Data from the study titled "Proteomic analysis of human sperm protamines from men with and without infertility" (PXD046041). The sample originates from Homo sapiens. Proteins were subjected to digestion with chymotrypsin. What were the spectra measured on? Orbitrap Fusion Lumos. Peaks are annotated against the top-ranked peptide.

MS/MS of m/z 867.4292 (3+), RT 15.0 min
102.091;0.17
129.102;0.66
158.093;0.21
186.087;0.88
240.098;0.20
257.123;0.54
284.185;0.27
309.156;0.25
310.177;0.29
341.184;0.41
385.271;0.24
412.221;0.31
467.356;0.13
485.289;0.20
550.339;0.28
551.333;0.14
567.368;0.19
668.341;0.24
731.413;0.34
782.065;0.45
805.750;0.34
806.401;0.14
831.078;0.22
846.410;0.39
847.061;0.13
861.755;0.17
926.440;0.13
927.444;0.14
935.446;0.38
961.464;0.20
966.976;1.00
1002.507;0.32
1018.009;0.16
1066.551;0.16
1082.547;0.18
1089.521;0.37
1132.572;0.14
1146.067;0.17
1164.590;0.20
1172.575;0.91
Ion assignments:
y2 +KY	310.18
y6	731.41
y16²⁺	846.41
y19²⁺ +PGS	966.98
y20²⁺ +A	1002.51
y21²⁺ +K	1066.55
y23²⁺ +PD	1172.58
y23³⁺	782.07
b2 +NA	186.09
b3 +A	257.12
b7	668.34
b20²⁺	935.45
b23²⁺ +PPN	1089.52
b24²⁺ +L	1146.07
b3-NH3	240.10
b20-H2O²⁺	926.44
a2	158.09
parent-NH3³⁺	861.76
internal PPN	309.16
internal PDK	341.18
internal APDK	412.22
internal PPNLK	550.34
Peptide: NAAPDKAPGSGDRVSGSSQSPPNLKY
How sure: 90%
PTMs: none; Formula: C109H174N34O40; Precursor error: +1.2 ppm; Matched intensity: 69%; Cleavages seen: 9 of 25; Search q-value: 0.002; Taxon: Homo sapiens; Neutral mass: 2599.266 Da; Peptide ends: one end was not made by the enzyme